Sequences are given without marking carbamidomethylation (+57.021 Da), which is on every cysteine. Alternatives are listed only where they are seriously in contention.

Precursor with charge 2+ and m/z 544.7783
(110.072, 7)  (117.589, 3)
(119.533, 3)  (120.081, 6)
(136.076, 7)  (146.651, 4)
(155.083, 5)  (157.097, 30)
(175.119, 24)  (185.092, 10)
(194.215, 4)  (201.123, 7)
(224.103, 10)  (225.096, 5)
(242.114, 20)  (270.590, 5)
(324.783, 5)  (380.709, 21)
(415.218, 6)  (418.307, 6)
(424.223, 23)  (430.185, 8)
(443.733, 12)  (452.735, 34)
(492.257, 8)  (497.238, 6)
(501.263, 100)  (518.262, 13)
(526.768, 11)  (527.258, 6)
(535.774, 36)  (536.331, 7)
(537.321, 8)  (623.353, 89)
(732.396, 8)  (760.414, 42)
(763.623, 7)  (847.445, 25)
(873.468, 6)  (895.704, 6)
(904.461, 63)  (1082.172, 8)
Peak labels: 110.072 immonium H; 120.081 immonium F; 155.083 PG internal; 157.097 a2; 175.119 y1; 185.092 b2; 201.123 SL internal; 224.103 b3-18; 225.096 SH internal; 242.114 b3; 380.709 y6^2; 415.218 y7-18^2; 424.223 y7^2; 443.733 y8-18^2; 452.735 y8^2; 492.257 y9-18^2; 501.263 y9^2; 535.774 precursor-18^2; 623.353 y5; 760.414 y6; 847.445 y7; 904.461 y8
Best candidate: SPGSHSLFTR (99%)
Modified residues: none
Explained intensity: 82%
Bond coverage: 6 of 9
From protein: Cholinesterase (BCHE, P06276)
Residues: 238-247
Organism: Homo sapiens

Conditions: This sample is of Homo sapiens origin. Tandem mass spectra were obtained by HCD.